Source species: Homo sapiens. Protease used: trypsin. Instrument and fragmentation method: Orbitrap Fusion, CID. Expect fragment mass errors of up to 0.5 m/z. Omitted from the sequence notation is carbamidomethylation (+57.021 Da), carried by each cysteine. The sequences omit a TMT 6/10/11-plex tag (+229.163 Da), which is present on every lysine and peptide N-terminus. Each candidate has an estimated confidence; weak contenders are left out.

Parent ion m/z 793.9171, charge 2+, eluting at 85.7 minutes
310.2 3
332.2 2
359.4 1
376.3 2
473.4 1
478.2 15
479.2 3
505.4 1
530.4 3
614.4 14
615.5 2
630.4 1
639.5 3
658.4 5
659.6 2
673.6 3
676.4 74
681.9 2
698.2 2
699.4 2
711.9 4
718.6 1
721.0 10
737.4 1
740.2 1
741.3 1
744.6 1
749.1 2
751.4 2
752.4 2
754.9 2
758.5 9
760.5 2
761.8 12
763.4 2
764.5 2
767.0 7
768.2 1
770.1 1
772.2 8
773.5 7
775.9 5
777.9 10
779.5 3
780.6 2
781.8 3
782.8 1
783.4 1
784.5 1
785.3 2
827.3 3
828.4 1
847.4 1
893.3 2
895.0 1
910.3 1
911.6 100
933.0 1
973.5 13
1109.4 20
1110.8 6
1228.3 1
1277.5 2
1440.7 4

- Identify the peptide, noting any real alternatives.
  {"EPSAPSIPTPAYQ": 0.99}

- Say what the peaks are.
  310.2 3 y2
332.2 2 ?
359.4 1 ?
376.3 2 ?
473.4 1 ?
478.2 15 y4
479.2 3 y4 13C
505.4 1 ?
530.4 3 ?
614.4 14 b4
615.5 2 b4 13C
630.4 1 ?
639.5 3 ?
658.4 5 y6-H2O
659.6 2 ?
673.6 3 ?
676.4 74 y6
681.9 2 ?
698.2 2 ?
699.4 2 ?
711.9 4 ?
718.6 1 ?
721.0 10 ?
737.4 1 ?
740.2 1 ?
741.3 1 ?
744.6 1 ?
749.1 2 ?
751.4 2 ?
752.4 2 ?
754.9 2 ?
758.5 9 ?
760.5 2 ?
761.8 12 ?
763.4 2 ?
764.5 2 ?
767.0 7 ?
768.2 1 ?
770.1 1 ?
772.2 8 ?
773.5 7 ?
775.9 5 ?
777.9 10 ?
779.5 3 ?
780.6 2 ?
781.8 3 ?
782.8 1 ?
783.4 1 ?
784.5 1 ?
785.3 2 ?
827.3 3 ?
828.4 1 ?
847.4 1 ?
893.3 2 b7-H2O
895.0 1 ?
910.3 1 ?
911.6 100 b7
933.0 1 ?
973.5 13 y9
1109.4 20 b9
1110.8 6 ?
1228.3 1 ?
1277.5 2 ?
1440.7 4 b12

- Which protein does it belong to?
  Programmed cell death 6-interacting protein (PDCD6IP, Q8WUM4), residues 716 to 728.